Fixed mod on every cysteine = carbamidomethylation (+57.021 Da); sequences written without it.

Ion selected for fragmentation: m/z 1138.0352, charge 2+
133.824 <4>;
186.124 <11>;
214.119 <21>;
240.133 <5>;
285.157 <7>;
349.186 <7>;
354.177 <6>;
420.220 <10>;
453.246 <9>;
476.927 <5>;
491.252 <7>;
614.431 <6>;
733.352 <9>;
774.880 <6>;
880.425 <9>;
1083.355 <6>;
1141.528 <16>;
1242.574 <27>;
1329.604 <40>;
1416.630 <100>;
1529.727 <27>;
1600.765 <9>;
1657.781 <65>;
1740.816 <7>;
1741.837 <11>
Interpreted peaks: y3 at 349.186; y4 at 420.220; y5 at 491.252; y8 at 733.352; y9 at 880.425; y12 at 1141.528; y13 at 1242.574; y14 at 1329.604; y15 at 1416.630; y16 at 1529.727; y17 at 1600.765; y18 at 1657.781; b2 at 214.119; b3 at 285.157; y19-CH4SO at 1740.816; b4-H2O at 354.177; b5-H2O at 453.246; a2 at 186.124
Putative peptide: NVASVM(ox)GALSSTSSSFGNAAASSR (firm)
Calculated mass: 2274.0546 Da | Error: +0.5 ppm | Cleavages seen: 14 of 23 | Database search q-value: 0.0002

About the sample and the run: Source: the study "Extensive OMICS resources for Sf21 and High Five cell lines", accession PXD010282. Species listed for the study: Spodoptera frugiperda and Trichoplusia ni. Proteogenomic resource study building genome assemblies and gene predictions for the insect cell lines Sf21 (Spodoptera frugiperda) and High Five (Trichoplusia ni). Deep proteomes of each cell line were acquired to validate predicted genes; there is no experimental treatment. Conditions of this sample: strain: High Five; material: cells; extract: tryptic peptides, high pH reversed-phase prefractionated; method: MaxQuant Andromeda peak list, HCD FTMS. The sample was digested using trypsin. Charge deconvolution was applied to those fragments whose charge was readable.